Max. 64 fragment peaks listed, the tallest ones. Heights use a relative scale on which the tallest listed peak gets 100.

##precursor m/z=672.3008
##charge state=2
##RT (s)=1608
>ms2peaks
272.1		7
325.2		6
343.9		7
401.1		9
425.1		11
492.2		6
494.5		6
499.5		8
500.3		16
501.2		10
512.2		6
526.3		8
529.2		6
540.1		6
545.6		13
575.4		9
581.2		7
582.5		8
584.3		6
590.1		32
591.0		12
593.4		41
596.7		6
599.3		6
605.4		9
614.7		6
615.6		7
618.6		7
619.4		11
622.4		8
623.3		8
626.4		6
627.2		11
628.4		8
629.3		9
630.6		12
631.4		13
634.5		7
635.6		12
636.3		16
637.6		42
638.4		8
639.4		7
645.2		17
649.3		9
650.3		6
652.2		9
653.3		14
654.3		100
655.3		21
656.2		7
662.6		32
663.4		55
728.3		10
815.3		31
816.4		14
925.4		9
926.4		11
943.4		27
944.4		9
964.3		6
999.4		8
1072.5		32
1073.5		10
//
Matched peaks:
mz,ion
425.1,y3
540.1,y4
627.2,y5
728.3,y6
815.3,y7
943.4,y8
1072.5,y9
593.4,y10^2+
272.1,b3
401.1,b4
529.2,b5
925.4,y8-H2O
584.3,y10-H2O^2+
512.2,b5-NH3
599.3,b6-NH3
663.4,precursor-H2O^2+
816.4,y7 isotope
944.4,y8 isotope
1073.5,y9 isotope
Best match: SAIEQSTSDYDK
Est. probability: 99%
Modifications: none | Formula: C55H86N14O25 | Observed mass: 1342.587 Da

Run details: Proteins were digested with trypsin. The data were collected using CID fragmentation. Fragment tolerance: 0.5 m/z.